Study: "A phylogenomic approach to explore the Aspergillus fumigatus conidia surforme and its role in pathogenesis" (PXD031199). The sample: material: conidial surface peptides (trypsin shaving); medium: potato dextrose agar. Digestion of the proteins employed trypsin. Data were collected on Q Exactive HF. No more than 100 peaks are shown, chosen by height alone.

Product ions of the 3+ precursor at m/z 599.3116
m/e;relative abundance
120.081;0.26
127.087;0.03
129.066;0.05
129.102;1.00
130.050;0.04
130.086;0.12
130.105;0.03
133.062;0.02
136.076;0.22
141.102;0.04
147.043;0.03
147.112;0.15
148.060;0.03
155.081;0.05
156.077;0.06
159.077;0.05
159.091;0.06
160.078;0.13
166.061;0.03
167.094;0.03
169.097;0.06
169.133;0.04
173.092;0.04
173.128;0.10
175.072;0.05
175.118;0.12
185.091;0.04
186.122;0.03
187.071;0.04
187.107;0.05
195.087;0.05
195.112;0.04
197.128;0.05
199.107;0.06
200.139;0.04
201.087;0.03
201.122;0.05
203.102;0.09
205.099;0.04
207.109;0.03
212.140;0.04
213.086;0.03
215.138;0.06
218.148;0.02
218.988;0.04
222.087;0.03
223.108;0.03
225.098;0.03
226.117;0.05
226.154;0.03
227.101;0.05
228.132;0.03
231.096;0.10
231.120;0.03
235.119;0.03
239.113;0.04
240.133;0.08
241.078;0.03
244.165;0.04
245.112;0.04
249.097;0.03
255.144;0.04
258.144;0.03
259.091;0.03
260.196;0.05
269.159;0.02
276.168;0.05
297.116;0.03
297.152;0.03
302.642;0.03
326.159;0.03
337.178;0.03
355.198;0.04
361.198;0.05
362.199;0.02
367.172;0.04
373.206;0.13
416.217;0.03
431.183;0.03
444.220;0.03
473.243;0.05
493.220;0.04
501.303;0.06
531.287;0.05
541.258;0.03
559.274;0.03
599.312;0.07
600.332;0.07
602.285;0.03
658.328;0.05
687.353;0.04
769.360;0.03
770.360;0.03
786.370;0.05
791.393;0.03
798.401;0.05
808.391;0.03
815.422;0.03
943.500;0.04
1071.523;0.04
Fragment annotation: y1 (147.112), y3 (373.206), y3^2+ (187.107), y4 (501.303), y7 (815.422), b5 (559.274), y1-H2O (129.102), y1-NH3 (130.086), y2-H2O (258.144), y3-H2O (355.198), y7-NH3 (798.401), b2-H2O (212.140), b5-H2O (541.258), precursor^3+ (599.312), imm. F (120.081), y1-H2O 13C (130.105)
What it could be:
- KTEEAFFKQGEKPEK	fairly high
Modified residues: none | Calculated monoisotopic mass: 1794.9152 Da | Precursor error: -1.2 ppm | Backbone bonds with an ion: 5 of 14